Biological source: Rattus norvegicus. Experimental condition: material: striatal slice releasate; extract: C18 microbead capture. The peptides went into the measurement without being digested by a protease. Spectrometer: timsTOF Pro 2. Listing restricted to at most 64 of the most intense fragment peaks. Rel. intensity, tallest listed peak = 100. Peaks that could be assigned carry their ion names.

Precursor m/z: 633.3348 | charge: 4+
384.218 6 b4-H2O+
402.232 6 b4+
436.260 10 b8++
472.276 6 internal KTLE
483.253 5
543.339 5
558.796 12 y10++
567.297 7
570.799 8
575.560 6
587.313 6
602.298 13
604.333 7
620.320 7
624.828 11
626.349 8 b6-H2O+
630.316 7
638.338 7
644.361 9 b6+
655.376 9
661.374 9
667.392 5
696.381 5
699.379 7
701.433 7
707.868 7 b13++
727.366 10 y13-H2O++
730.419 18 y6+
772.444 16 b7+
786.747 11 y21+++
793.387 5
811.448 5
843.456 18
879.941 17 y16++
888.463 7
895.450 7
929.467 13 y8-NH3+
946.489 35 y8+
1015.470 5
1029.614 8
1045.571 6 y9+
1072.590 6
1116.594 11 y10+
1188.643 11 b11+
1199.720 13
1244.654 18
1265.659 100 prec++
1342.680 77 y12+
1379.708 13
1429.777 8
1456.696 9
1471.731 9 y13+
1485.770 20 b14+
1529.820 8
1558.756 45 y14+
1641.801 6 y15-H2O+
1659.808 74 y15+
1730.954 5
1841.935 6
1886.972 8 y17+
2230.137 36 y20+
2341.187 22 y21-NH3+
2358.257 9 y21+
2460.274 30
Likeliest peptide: ATKTLEKVTSEPEAVSEKREIQG (99%)
PTMs: none
Calculated monoisotopic mass: 2529.3286 Da
Precursor mass error: -7.3 ppm
Intensity explained: 67%
Bonds covered: 13 of 22
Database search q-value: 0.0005
Protein match: Microtubule-associated protein 2 (Map2, P15146)
Position in protein: 513-535
Neutral mass: 2529.310 Da